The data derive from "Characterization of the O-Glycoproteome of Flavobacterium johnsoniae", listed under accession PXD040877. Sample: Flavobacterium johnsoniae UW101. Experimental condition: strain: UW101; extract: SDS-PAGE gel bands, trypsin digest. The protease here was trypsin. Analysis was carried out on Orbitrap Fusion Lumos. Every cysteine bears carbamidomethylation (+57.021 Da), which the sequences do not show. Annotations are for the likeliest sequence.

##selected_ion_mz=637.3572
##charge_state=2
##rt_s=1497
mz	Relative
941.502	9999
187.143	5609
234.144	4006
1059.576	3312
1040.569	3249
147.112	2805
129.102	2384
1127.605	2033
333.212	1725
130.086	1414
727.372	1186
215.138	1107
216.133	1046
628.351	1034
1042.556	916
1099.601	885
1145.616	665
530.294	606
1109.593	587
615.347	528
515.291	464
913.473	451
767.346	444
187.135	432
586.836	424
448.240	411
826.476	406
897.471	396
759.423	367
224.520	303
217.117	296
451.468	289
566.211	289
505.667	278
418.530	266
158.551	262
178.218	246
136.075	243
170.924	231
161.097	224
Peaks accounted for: 129.102 y(1)-H2O; 130.086 y(1)-NH3; 147.112 y(1); 187.143 a(2); 215.138 b(2); 216.133 y(2)-H2O; 217.117 y(2)-NH3; 234.144 y(2); 333.212 y(3); 448.240 y(4); 515.291 b(5); 530.294 y(10)^2; 586.836 y(11)^2; 628.351 p-H2O^2; 759.423 y(7); 826.476 b(8); 941.502 b(9); 1040.569 b(10); 1042.556 y(10)-NH3; 1059.576 y(10); 1099.601 a(11); 1109.593 b(11)-H2O; 1127.605 b(11)
Top hit: TIGSRPLTDVSK
How sure: almost certain
Close rivals: none
Modifications: none | Formula: C54H96N16O19 | Monoisotopic mass: 1272.7038 Da | Precursor error: -3.1 ppm | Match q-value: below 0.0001 | Protein's organism: Flavobacterium johnsoniae | Observed mass: 1272.700 Da | Order not fixed by the main ion series: G3-R5, P6-T8